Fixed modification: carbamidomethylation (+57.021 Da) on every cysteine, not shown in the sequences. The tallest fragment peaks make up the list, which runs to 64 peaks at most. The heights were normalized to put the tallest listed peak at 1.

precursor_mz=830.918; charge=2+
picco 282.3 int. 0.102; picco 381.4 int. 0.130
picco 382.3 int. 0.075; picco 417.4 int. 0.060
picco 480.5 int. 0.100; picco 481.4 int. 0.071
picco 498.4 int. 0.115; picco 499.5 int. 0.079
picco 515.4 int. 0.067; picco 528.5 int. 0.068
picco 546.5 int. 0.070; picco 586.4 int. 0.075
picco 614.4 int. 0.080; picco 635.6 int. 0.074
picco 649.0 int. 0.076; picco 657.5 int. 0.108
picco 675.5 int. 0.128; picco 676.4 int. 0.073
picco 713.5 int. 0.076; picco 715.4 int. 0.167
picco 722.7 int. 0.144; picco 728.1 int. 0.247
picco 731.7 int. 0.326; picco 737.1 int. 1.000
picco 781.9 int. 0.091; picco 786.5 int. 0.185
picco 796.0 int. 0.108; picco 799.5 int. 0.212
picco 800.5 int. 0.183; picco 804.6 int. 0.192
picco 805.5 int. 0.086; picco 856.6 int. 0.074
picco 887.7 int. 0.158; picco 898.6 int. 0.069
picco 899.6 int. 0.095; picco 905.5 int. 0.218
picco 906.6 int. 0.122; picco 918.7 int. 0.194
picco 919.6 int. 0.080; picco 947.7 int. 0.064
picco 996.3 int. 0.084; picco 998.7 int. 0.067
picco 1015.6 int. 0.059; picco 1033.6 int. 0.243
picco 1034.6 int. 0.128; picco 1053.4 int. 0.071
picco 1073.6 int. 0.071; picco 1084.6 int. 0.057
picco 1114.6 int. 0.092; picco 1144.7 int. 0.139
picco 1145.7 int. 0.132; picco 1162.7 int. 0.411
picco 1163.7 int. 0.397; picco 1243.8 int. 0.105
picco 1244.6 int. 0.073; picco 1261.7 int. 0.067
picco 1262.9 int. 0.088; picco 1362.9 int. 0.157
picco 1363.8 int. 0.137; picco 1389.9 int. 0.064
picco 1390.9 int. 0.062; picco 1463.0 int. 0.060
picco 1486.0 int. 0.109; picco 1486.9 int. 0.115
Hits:
1) VVVTVEQ[+0.9840]TEEELER	possible, 60%
2) VVVTVEQTEEELER with an M+1 precursor	unlikely, 20%
3) something unlisted	unlikely, 20%
A deamidated peptide is hard to tell from a heavier isotope of the unmodified one.
Protein's organism: Homo sapiens
Measured neutral mass: 1659.821 Da
Peak assignments (top candidate):
mz,ion
381.4,b4-H2O
417.4,y3
480.5,b5-H2O
498.4,b5
528.5,y4-H2O
546.5,y4
657.5,y5-H2O
675.5,y5
676.4,y5 M+1
731.7,y12^2
786.5,y6-H2O
804.6,y6
805.5,y6 M+1
905.5,y7
906.6,y7 M+1
1034.6,y8
1163.7,y9
1262.9,y10
1363.8,y11
1463.0,y12
1486.9,b13

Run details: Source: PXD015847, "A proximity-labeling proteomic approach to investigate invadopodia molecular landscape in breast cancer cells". The analysed material came from Homo sapiens. The sample: strain: MDA-MB-231; material: cells; extract: avidin pulldown of biotinylated proteins. The protein sample was treated with trypsin for digestion. The instrument in this experiment was LTQ Orbitrap Velos. Fragments were measured at unit resolution, so match them within 0.5 m/z.